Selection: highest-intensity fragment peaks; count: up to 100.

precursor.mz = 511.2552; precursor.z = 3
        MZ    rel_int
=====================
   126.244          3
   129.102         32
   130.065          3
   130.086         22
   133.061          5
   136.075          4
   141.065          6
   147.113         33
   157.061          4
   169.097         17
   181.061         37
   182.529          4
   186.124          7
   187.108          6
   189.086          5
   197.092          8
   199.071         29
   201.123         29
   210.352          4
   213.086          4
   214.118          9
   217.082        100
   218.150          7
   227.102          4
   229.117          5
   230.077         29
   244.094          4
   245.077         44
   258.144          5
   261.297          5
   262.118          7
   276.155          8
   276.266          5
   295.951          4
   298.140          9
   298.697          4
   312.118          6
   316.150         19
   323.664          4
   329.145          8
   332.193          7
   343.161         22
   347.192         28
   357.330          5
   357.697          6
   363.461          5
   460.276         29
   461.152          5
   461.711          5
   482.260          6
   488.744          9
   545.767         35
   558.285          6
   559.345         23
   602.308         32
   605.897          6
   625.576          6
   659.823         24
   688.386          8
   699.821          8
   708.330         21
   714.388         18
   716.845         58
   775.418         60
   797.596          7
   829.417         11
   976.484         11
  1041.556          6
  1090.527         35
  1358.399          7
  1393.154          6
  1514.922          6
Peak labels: 147.113 [y1 +K]; 218.150 [y2 +A]; 332.193 [y3 +N]; 558.285 [y5 +PE]; 714.388 [y6 +R]; 357.697 [y6^2]; 829.417 [y7 +D]; 976.484 [y8 +F]; 488.744 [y8^2]; 1090.527 [y9 +N]; 545.767 [y9^2]; 602.308 [y10^2 +I]; 659.823 [y11^2 +D]; 716.845 [y12^2 +N]; 214.118 [b2 +VN]; 329.145 [b3 +D]; 129.102 [y1-18]; 130.086 [y1-17]; 201.123 [y2-17]; 708.330 [y12-17^2]; 197.092 [b2-17]; 312.118 [b3-17]; 186.124 [a2]; 343.161 [int NDI]
Potential peptides:
  VNDINFDRPENAK (confidence 99%)
Formula: C65H102N20O23
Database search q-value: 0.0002
Protein: Transcription termination factor Rho (rho, A0A2K8U8D0)
Position in protein: 116-128
Neutral mass: 1530.744 Da
Stretches of unproven order: P9-E10

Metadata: Species of origin: Candidatus Thiodictyon syntrophicum str. Cad16. Sample conditions: strain: Cad16T; genome: GCA_002813775.1; material: cells from in situ dialysis bag culture; medium: autotrophic Pfennig's medium II; setting: Lake Cadagno chemocline, in situ. Protein digestion was performed with trypsin. Acquisition: HCD on Q Exactive.